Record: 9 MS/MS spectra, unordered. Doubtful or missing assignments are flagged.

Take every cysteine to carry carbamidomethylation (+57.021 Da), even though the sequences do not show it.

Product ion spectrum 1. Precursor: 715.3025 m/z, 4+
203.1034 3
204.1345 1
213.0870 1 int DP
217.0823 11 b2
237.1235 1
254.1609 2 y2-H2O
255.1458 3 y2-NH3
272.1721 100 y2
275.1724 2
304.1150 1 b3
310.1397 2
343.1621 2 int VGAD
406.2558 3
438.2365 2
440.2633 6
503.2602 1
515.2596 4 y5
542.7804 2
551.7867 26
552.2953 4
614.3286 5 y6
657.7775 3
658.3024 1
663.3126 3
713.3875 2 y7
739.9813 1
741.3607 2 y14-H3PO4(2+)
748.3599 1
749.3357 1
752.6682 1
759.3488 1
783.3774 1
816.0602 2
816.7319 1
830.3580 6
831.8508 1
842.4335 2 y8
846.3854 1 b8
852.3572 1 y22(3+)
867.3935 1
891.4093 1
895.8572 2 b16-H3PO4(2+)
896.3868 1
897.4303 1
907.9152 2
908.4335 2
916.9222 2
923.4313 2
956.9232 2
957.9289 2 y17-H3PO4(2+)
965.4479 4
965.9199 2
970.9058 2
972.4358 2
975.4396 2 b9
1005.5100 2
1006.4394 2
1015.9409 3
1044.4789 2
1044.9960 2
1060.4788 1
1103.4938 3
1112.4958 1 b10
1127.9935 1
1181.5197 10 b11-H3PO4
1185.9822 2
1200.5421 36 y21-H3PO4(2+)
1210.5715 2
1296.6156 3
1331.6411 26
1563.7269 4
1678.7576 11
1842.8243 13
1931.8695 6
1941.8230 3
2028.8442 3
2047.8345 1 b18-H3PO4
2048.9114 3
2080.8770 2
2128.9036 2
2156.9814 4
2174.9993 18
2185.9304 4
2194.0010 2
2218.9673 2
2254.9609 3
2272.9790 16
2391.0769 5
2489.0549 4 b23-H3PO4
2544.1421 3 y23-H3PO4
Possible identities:
  SESGTDLREHS(ph)PSES(ph)EKEVVGADPR - 50%
  SESGTDLREHS(ph)PS(ph)ESEKEVVGADPR - 45%
Too few site-determining ions to place the modification firmly.
Protein's organism: Homo sapiens

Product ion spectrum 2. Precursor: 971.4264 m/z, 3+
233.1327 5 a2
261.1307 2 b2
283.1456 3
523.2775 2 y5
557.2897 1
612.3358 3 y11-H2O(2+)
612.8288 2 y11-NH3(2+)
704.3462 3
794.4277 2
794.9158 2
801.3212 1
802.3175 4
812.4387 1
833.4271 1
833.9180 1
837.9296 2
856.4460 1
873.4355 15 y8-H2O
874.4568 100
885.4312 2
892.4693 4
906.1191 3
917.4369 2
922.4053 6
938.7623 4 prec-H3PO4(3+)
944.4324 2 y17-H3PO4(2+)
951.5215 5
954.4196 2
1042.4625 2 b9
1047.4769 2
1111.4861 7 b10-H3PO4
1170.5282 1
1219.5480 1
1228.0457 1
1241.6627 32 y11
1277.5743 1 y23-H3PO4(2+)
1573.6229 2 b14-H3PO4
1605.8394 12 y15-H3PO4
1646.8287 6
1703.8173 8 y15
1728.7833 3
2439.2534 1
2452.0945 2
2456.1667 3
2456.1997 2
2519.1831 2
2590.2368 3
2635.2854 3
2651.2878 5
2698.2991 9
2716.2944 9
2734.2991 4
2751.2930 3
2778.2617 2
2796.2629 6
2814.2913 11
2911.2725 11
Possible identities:
  M(ox)ITNSLNHDS(ph)PPST(ph)PPRRPDTSTSK - 70%
  M(ox)ITNSLNHDS(ph)PPS(ph)TPPRRPDTSTSK - 15%
Too few site-determining ions to place the modification firmly.
Protein's organism: Homo sapiens

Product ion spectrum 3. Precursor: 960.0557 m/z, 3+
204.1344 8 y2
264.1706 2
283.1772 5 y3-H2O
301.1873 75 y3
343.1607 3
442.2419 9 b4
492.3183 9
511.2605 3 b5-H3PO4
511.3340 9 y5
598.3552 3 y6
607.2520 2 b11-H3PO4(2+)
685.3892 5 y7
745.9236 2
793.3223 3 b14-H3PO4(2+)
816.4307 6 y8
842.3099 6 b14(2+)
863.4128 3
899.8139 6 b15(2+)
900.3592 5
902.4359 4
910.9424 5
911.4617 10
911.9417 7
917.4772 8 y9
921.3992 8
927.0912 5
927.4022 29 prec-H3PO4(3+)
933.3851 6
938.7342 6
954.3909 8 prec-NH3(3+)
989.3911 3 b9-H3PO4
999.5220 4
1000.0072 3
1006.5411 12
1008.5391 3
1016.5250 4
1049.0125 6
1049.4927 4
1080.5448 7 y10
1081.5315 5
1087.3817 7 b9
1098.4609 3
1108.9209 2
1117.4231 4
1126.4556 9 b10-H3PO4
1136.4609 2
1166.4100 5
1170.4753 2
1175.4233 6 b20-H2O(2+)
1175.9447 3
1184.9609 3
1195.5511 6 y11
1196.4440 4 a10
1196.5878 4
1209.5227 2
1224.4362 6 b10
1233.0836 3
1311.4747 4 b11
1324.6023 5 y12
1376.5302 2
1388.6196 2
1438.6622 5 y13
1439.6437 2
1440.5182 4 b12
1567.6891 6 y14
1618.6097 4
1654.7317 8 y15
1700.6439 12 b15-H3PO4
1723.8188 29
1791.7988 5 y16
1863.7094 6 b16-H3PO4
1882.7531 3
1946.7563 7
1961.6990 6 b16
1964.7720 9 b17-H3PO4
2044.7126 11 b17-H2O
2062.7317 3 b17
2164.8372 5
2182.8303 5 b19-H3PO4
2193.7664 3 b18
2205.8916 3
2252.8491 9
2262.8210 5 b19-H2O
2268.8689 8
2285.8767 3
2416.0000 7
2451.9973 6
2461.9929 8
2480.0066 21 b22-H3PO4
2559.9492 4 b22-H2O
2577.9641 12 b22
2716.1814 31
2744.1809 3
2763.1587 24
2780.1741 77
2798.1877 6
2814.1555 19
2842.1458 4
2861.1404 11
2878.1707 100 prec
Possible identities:
  GRLDS(ph)SEM(ox)DHSENEDYTMSSPLPGK - 55%
  GRLDSS(ph)EM(ox)DHSENEDYTMSSPLPGK - 45%
Too few site-determining ions to place the modification firmly.
Protein's organism: Homo sapiens

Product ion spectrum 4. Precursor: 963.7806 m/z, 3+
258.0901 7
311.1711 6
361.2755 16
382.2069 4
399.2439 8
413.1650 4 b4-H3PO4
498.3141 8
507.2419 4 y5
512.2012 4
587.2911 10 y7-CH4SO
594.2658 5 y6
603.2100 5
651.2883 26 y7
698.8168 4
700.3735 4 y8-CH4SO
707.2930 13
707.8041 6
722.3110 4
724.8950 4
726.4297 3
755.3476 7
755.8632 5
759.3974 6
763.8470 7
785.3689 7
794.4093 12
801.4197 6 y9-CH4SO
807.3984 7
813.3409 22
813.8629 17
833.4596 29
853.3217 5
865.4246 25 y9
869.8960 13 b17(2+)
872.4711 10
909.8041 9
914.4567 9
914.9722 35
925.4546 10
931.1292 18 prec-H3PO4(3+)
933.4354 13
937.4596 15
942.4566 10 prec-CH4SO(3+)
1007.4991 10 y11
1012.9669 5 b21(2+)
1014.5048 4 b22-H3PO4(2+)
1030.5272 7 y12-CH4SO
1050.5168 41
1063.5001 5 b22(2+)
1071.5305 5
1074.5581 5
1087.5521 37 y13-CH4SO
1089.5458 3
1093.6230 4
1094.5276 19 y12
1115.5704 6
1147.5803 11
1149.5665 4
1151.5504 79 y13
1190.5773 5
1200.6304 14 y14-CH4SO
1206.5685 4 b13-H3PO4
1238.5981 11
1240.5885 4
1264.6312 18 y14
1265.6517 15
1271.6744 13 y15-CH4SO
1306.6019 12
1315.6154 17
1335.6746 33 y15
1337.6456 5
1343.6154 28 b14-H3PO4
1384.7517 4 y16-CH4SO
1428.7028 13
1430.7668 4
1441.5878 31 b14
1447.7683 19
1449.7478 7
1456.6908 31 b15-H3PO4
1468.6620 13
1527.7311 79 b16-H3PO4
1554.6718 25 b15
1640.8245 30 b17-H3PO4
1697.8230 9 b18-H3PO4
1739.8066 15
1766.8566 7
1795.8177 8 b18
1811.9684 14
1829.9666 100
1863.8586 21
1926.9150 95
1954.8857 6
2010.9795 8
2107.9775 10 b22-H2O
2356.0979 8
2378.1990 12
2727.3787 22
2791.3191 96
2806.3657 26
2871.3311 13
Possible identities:
  LDDS(ph)PRGPGQGSGHLAIGSAATLGSGGM(ox)AR - 85%
Mods: phosphorylation on S4 and oxidation on M28; Calculated mass: 2888.3236 Da; Precursor mass error: -1.3 ppm; Protein's organism: Homo sapiens

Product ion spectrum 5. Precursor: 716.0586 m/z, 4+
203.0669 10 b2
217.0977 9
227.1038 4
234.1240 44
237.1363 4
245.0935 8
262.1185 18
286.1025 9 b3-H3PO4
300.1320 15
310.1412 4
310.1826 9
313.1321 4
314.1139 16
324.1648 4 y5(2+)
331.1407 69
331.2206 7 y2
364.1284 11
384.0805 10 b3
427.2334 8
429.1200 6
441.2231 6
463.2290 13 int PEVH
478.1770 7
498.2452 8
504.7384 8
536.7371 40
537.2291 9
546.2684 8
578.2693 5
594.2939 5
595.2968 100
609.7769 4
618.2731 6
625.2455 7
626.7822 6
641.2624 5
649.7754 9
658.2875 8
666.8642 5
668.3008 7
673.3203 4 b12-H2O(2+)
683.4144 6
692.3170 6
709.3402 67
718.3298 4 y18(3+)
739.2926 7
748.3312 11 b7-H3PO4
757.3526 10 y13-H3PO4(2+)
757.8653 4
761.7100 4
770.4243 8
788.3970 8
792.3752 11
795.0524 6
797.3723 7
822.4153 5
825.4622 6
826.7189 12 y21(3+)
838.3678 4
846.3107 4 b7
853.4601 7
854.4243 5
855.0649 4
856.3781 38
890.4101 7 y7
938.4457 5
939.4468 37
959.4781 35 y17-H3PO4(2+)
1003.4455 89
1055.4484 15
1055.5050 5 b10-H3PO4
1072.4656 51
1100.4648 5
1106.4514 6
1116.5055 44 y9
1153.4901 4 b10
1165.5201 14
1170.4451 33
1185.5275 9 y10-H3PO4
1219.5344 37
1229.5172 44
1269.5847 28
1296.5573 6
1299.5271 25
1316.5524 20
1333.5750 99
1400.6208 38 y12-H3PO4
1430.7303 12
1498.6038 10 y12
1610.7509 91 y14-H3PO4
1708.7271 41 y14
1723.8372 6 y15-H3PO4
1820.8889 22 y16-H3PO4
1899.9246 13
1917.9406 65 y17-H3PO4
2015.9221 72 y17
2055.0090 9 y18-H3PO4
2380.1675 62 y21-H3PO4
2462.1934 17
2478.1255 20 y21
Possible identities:
  SDT(ph)PEVHPPLPISQS(ph)PENESNDRR - 75%
  S(ph)DTPEVHPPLPISQS(ph)PENESNDRR - 15%
  SDT(ph)PEVHPPLPIS(ph)QSPENESNDRR - 10%
Too few site-determining ions to place the modification firmly.
Protein's organism: Homo sapiens

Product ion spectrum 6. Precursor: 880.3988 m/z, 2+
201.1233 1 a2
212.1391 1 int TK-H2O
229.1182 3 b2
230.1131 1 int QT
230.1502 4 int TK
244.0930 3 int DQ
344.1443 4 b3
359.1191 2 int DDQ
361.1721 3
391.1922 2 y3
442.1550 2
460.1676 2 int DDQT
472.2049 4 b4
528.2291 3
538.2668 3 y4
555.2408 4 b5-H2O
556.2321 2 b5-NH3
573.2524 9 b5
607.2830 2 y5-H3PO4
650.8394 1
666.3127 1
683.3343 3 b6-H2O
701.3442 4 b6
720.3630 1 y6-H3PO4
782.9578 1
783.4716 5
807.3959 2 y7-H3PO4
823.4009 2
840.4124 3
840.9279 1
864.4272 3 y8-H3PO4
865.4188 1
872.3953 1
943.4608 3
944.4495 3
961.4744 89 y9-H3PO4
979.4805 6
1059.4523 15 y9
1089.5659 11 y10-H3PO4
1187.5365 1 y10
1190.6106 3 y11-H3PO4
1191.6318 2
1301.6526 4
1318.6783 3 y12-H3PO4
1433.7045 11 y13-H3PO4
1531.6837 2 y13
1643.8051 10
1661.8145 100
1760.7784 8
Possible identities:
  LDDQTKPGSLS(ph)FSER - 90%
  LDDQTKPGS(ph)LSFSER - 5%
Too few site-determining ions to place the modification firmly.
Mods: phosphorylation on S11; Calculated mass: 1758.7826 Da; Precursor mass error: +0.3 ppm; Protein's organism: Homo sapiens

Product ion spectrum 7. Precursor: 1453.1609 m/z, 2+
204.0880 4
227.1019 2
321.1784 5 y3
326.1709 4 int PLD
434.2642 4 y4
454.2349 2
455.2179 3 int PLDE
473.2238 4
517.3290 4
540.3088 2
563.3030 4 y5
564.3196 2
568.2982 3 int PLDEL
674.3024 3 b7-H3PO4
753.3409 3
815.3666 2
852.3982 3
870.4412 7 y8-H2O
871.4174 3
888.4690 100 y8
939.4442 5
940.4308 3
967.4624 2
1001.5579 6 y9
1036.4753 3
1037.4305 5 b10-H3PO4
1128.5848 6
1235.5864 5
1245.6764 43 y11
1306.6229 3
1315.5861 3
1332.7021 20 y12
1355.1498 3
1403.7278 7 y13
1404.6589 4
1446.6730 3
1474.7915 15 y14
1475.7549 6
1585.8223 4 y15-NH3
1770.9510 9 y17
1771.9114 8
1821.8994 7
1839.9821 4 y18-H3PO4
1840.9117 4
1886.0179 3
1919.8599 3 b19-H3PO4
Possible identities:
  VSTTTDS(ph)PVS(ph)PAQAASPFIPLDELSSK - 45%
  VS(ph)TTTDSPVS(ph)PAQAASPFIPLDELSSK - 15%
  VST(ph)TTDSPVS(ph)PAQAASPFIPLDELSSK - 10%
  VSTT(ph)TDSPVS(ph)PAQAASPFIPLDELSSK - 10%
Too few site-determining ions to place the modification firmly.

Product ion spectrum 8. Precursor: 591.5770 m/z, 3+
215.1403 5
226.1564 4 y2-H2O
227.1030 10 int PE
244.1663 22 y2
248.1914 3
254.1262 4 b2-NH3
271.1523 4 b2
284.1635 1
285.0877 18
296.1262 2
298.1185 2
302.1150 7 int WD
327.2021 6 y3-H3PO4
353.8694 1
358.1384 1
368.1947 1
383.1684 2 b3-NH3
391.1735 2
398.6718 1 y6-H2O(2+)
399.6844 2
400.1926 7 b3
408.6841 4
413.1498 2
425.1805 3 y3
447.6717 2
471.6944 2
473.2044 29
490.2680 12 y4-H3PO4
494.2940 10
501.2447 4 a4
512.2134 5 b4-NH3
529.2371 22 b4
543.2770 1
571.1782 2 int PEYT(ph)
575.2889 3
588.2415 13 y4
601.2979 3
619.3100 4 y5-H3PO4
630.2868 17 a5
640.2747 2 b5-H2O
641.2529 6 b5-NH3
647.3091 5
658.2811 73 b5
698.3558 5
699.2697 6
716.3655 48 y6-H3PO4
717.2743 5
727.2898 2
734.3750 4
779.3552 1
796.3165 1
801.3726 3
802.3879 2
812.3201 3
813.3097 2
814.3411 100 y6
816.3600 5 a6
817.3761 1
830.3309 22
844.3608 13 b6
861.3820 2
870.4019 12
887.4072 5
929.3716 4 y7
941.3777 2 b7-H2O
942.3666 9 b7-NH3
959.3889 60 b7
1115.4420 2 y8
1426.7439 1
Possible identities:
  NREEEWDPEYT(ph)PK - 99%
Mods: phosphorylation on T11; Calculated mass: 1771.7091 Da; Precursor mass error: +0.1 ppm; Protein's organism: Homo sapiens

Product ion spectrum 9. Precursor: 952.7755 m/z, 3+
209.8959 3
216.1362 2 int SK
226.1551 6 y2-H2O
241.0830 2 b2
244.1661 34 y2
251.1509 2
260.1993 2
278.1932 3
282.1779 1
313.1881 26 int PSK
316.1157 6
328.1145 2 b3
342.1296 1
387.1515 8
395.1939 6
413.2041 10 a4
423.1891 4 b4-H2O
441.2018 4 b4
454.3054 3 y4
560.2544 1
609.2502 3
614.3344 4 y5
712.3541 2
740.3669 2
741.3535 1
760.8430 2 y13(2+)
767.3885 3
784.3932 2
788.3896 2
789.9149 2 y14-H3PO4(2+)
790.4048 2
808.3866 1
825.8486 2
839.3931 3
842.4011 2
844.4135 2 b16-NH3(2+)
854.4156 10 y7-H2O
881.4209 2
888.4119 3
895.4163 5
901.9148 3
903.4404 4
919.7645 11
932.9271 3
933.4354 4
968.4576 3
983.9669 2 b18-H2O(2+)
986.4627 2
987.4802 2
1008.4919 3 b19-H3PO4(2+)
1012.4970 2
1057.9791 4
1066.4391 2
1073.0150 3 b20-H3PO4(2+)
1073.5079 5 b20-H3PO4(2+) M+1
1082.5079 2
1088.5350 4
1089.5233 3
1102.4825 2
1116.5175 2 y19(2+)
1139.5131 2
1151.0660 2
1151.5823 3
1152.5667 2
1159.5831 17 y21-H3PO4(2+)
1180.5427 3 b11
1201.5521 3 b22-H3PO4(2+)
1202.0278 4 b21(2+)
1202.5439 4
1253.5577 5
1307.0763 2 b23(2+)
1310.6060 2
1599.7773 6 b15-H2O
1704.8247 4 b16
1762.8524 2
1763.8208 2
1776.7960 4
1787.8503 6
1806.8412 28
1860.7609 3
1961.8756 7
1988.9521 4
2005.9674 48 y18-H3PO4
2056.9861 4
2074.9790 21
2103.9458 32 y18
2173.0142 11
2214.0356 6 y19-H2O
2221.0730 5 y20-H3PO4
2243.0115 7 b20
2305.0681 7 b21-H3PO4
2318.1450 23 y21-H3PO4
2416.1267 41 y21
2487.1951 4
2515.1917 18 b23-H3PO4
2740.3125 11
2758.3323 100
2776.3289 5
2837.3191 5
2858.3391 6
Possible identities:
  (pyro)-QESIPSKPSQDRPPSSS(ph)LEECPIPK - 85%
  (pyro)-QESIPSKPSQDRPPSS(ph)SLEECPIPK - 10%
Too few site-determining ions to place the modification firmly.
Mods: cyclisation to pyroglutamate on the N-terminus and phosphorylation on S17; Calculated mass: 2855.3049 Da; Precursor mass error: -0.1 ppm; Protein's organism: Homo sapiens

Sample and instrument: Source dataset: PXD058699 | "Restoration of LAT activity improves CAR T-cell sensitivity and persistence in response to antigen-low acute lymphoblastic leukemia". The sample comes from Homo sapiens. The study asks why CD22BBz CAR T-cells respond poorly to antigen-low leukemia, using SILAC phosphoproteomics. CD22BBz CAR Jurkat cells were co-incubated for 15 minutes with NALM6 cells expressing wild-type or low CD22. Heavy and light CAR-Jurkat cells were mixed per replicate, with label-flip in two of four replicates. The protease used was trypsin. Instrument = Q Exactive HF-X. Fragment peaks have been charge-reduced to 1+ wherever their charge could be determined.